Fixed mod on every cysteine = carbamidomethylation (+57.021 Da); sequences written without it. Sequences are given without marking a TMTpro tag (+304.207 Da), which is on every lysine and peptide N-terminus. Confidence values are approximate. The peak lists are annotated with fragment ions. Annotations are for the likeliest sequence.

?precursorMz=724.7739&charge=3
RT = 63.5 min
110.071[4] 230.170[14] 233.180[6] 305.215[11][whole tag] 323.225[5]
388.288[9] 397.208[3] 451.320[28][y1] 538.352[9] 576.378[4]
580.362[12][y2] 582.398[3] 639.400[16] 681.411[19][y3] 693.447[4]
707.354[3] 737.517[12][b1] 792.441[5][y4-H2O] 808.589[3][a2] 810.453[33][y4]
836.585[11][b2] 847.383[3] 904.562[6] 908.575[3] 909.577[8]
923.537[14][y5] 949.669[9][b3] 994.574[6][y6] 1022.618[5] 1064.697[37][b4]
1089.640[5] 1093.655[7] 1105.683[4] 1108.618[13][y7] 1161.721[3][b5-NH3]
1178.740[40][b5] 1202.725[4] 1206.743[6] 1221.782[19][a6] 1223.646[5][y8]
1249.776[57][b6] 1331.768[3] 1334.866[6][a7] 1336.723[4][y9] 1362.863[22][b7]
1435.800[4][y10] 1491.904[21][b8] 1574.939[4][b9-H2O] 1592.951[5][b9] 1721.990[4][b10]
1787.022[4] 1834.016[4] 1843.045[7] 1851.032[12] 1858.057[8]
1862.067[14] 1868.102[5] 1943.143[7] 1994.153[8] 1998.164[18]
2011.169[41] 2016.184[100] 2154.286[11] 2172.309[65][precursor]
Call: KVLDNAIETEK
Reliability: 99%
Formula: C78[13C]21H169N17[15N]6O29; Explained intensity: 56%; Protein match: Spectrin beta chain (Sptbn1, A6JQC5); Location: 292-302; Observed mass: 2171.300 Da; Specificity: one end was not made by the enzyme

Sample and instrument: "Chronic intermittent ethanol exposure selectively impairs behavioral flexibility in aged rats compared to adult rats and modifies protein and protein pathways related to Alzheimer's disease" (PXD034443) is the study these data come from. Organism of origin: Rattus norvegicus. Conditions of this sample: material: hippocampus; time: young adult (8 weeks old at start); tmt mix: ethanol gavage and water gavage rats; fraction: 6. Peptides were generated by digestion with trypsin. Data acquired on Q Exactive HF.